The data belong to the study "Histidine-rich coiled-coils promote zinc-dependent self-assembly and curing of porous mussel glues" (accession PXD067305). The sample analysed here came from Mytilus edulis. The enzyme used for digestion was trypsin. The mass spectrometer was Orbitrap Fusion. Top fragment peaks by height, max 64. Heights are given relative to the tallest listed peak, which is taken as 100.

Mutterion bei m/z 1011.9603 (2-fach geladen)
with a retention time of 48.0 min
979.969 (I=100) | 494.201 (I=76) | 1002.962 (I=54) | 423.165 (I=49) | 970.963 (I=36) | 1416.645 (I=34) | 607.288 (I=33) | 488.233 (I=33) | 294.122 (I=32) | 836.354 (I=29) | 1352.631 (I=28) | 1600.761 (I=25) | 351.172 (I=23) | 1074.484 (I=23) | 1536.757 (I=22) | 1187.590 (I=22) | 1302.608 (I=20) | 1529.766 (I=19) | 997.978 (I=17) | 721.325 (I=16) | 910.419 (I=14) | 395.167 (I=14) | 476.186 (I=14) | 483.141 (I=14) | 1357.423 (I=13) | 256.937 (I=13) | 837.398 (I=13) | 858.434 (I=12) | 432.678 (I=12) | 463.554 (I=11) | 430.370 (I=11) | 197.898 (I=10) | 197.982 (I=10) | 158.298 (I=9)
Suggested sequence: [Formyl]-HQEALNDLTDQLEHM[Oxidation]GK (90%)
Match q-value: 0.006
Protein's organism: Mytilus edulis
Residues whose order the peaks leave open: H1-Q2, T9-D10, Q11-E13, G16-K17
Marked peaks: 294.122 is b2, 351.172 is y3, 395.167 is a3, 423.165 is b3, 476.186 is b4-H2O, 488.233 is y4, 494.201 is b4, 607.288 is b5, 721.325 is b6, 836.354 is b7, 858.434 is y7, 910.419 is b15²⁺, 979.969 is prec-CH4SO²⁺, 1002.962 is prec-H2O²⁺, 1074.484 is y9, 1187.590 is y10, 1302.608 is y11, 1416.645 is y12, 1529.766 is y13, 1600.761 is y14